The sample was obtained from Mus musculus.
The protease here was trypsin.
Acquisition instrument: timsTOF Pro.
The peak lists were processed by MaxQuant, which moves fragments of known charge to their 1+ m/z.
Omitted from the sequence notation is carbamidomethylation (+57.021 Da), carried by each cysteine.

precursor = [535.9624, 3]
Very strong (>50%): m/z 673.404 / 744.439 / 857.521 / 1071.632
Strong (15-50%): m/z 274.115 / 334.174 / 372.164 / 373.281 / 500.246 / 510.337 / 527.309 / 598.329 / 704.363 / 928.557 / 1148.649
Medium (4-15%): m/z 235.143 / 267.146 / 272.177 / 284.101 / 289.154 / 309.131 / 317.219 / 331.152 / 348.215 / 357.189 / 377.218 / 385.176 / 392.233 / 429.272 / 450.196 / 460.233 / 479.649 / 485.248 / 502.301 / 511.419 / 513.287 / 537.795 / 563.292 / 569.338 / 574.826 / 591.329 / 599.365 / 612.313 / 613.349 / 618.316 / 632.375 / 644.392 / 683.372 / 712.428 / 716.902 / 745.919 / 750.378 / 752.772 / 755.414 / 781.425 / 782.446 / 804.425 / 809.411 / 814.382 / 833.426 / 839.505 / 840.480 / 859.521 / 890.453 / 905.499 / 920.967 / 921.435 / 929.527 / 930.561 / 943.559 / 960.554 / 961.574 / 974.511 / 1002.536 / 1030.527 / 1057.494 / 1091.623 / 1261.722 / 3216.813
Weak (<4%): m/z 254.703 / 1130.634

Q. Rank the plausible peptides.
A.
#1 ASWIGYAIAYHLLK, 0.99

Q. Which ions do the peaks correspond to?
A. 373.281 is y3; 510.337 is y4; 673.404 is y5; 744.439 is y6; 857.521 is y7; 429.272 is y7^2+; 928.557 is y8; 1091.623 is y9; 1148.649 is y10; 574.826 is y10^2+; 1261.722 is y11; 537.795 is y9-17^2+; 334.174 is internal IGY; 357.189 is internal WIG; 372.164 is internal AYH; 485.248 is internal IAYH

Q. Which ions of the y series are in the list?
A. y3, y4, y5, y6, y7, y8, y9, y10 and y11.

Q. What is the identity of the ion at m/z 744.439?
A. At m/z 744.439 the ion is y6, which denotes the last 6 residues (AYHLLK), charge 1+.